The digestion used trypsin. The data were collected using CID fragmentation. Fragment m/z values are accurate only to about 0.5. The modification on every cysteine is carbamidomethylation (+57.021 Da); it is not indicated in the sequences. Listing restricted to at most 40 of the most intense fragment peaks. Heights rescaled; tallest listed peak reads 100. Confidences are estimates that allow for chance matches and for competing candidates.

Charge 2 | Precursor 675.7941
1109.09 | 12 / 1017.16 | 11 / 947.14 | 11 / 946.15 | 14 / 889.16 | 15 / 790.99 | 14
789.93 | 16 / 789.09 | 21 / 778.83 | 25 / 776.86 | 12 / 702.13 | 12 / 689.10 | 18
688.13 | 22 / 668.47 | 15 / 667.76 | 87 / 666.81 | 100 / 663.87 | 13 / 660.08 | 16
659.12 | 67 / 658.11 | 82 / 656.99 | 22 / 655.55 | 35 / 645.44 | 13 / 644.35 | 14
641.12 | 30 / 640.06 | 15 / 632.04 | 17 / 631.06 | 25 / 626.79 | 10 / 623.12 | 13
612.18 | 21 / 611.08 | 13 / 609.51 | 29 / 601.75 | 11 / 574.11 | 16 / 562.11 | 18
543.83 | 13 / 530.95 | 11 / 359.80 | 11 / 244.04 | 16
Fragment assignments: {"b5": 562.11, "y6": 574.11, "y13^2": 611.08, "y7": 631.06, "prec-H2O^2": 666.81, "y8": 688.13, "b7-H2O": 702.13, "y9": 789.09}
Matches:
1. [Acetyl]-SSDTETGGGGGDLR (90%)
Error: +3.1 ppm; Backbone bonds with an ion: 5 of 13; Observed mass: 1349.574 Da; Order not shown by the fragments: S2-E5, G9-R14